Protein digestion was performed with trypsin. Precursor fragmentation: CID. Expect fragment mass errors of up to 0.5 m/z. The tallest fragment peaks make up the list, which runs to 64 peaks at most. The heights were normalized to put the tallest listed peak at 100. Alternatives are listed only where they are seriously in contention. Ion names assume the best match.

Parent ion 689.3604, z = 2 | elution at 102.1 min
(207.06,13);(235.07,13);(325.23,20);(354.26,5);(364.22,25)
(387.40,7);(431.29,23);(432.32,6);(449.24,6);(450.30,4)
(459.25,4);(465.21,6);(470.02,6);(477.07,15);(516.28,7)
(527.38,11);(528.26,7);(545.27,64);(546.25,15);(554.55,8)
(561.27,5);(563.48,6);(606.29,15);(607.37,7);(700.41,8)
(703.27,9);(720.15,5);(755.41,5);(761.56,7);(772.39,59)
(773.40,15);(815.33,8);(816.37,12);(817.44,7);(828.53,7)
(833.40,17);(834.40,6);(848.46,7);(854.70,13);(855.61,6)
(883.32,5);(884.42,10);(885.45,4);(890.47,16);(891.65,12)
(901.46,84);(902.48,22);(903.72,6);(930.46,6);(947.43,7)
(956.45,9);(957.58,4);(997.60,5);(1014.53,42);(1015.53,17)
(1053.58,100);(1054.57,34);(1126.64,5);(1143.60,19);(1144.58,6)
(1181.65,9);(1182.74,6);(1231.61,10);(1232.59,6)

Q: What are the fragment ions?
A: {"207.06": "a2+", "235.07": "b2+", "364.22": "b3+", "431.29": "y4+", "432.32": "y4+ M+1", "449.24": "a4+", "459.25": "b4-H2O+", "545.27": "y5+", "546.25": "y5+ M+1", "606.29": "b5+", "607.37": "b5+ M+1", "703.27": "b6-NH3+", "755.41": "y7-NH3+", "772.39": "y7+", "773.40": "y7+ M+1", "815.33": "b7-H2O+", "816.37": "b7-NH3+", "817.44": "b7-NH3+ M+1", "833.40": "b7+", "834.40": "b7+ M+1", "884.42": "y8-NH3+", "885.45": "y8-NH3+ M+1", "901.46": "y8+", "902.48": "y8+ M+1", "930.46": "b8-NH3+", "947.43": "b8+", "997.60": "y9-NH3+", "1014.53": "y9+", "1015.53": "y9+ M+1", "1126.64": "y10-NH3+", "1143.60": "y10+", "1144.58": "y10+ M+1", "1231.61": "b11+", "1232.59": "b11+ M+1"}

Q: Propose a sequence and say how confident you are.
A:
  SFEIENLNGNIK, probability 0.90

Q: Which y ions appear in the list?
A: y4, y5, y7, y8, y9 and y10.